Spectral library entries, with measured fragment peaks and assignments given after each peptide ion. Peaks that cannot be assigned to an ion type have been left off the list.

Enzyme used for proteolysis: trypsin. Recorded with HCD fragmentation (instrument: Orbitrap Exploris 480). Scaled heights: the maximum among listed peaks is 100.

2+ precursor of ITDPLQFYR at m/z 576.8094
101.072[4%] imm. Q
120.082[12%] imm. F
136.077[9%] imm. Y
175.119[13%] y1
183.151[5%] int(PL-CO)
185.093[4%] int(DP-CO)
187.145[26%] a2
189.089[3%] int(TD-CO)
197.130[7%] b2-H2O
211.146[4%] int(PL)
213.089[7%] int(DP)
215.140[16%] b2
217.084[3%] int(TD)
312.158[8%] b3-H2O
326.172[4%] int(DPL)
412.230[24%] y6^2
485.255[13%] y3
613.312[18%] y4
726.404[12%] y5
806.433[3%] y6-NH3
823.451[100%] y6
938.480[42%] y7
1039.529[26%] y8
Conf.: 99%

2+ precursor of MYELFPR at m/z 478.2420
104.054[44%] imm. M
120.082[8%] imm. F
136.076[22%] imm. Y
175.120[11%] y1
255.148[17%] y2-NH3
267.118[86%] a2
272.175[14%] y2
295.111[20%] b2
419.241[25%] y3
424.155[8%] b3
532.328[42%] y4
643.362[9%] y5-H2O
644.350[6%] y5-NH3
661.371[100%] y5
824.438[49%] y6
Conf.: 99%